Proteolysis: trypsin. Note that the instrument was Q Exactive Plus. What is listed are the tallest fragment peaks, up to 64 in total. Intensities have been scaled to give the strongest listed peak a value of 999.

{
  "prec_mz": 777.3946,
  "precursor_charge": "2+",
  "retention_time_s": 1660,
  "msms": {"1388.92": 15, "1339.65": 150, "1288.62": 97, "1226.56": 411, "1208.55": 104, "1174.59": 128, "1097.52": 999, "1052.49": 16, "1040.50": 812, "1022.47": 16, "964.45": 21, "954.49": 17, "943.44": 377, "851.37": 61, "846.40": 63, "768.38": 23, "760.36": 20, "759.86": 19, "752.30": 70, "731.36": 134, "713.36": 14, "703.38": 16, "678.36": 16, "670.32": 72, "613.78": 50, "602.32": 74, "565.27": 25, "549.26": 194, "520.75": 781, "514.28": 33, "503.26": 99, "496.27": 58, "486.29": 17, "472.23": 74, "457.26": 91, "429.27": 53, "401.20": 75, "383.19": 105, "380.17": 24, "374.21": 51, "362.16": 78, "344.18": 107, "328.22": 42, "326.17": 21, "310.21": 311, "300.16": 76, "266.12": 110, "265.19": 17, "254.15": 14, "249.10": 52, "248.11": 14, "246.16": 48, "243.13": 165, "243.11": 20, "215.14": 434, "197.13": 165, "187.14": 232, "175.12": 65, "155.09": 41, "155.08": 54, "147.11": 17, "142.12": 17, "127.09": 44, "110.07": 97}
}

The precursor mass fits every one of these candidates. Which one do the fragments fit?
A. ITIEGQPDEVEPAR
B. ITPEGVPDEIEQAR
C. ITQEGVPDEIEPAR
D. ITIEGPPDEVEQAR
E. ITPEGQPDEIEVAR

D, peptide ITIEGPPDEVEQAR. Matched b and y ion counts: 14 for A, 7 for B, 5 for C, 21 for D and 5 for E.

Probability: 99%
Ion assignments:
  127.09 internal GP-CO
  155.08 internal GP
  175.12 y1
  187.14 a2
  197.13 b2-H2O
  215.14 b2
  243.13 internal IE
  246.16 y2
  300.16 internal IEG
  310.21 b3-H2O
  326.17 internal TIE-H2O
  328.22 b3
  344.18 internal TIE
  374.21 y3
  401.20 internal TIEG
  429.27 a4
  457.26 b4
  472.23 y8++
  486.29 a5
  496.27 b5-H2O
  503.26 y4
  514.28 b5
  520.75 y9++
  549.26 y10++
  602.32 y5
  613.78 y11++
  670.32 y12++
  713.36 y6-H2O
  731.36 y6
  846.40 y7
  943.44 y8
  1040.50 y9
  1097.52 y10
  1208.55 y11-H2O
  1226.56 y11
  1339.65 y12